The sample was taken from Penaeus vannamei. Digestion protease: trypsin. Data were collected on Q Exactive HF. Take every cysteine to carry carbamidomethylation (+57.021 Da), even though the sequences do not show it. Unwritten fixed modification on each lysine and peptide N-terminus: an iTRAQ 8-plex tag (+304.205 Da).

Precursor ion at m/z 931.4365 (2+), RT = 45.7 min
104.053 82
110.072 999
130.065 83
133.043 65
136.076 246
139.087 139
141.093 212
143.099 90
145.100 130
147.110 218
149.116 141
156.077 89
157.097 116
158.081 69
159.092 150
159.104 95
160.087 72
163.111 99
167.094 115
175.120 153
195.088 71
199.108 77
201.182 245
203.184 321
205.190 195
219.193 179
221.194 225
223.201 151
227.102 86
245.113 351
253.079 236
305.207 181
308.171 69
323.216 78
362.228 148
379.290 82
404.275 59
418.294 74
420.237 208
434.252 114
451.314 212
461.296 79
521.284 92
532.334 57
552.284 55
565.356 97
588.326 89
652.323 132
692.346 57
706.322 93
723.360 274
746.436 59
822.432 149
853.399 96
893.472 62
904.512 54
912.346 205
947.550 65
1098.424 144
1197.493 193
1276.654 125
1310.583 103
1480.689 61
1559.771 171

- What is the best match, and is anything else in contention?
    DCGCDWVILGHPE [near certain]

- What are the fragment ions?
  immonium H	110.072
immonium C(cam)	133.043
immonium W	159.092
y2-H2O	227.102
y2	245.113
internal LGH	308.171
b1	420.237
y5	552.284
b5	912.346
b6	1098.424
b7	1197.493
b8	1310.583
b10	1480.689

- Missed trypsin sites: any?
  It has none.

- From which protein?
  Triosephosphate isomerase (C7M84_025338, A0A3R7QX74), residues 161 to 173; number of other genes with the same peptide: 1.

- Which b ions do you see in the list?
  b1, b5, b6, b7, b8 and b10.

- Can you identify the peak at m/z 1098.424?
  m/z: 1098.424 | Ion: b6 | Description: the first 6 residues (DCGCDW), charge 1+